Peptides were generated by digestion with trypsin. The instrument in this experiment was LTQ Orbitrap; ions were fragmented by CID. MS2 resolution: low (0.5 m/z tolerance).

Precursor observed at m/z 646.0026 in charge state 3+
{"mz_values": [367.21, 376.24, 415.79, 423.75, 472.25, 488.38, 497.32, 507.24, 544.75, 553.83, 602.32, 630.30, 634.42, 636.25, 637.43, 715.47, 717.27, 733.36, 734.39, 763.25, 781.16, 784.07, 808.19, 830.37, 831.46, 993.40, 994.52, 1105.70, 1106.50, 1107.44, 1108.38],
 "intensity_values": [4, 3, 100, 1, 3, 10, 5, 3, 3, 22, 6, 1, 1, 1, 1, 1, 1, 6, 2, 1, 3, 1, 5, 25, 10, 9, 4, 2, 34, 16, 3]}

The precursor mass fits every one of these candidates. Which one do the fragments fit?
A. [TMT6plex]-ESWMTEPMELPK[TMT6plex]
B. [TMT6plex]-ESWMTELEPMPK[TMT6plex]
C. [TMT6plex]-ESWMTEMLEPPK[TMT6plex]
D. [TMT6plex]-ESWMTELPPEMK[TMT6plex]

Candidate D. Compare the matched b and y ions: 6 for A, 7 for B, 4 for C and 11 for D.

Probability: 99%
What each peak is: {"367.21": "y4++", "376.24": "y1", "415.79": "y5++", "472.25": "y6++", "488.38": "b6-H2O++", "497.32": "b6++", "507.24": "y2", "544.75": "b7-H2O++", "553.83": "b7++", "602.32": "b8++", "733.36": "y4", "734.39": "y4 isotope", "830.37": "y5", "831.46": "y5 isotope", "993.40": "b6", "994.52": "b6 isotope", "1106.50": "b7", "1107.44": "b7 isotope"}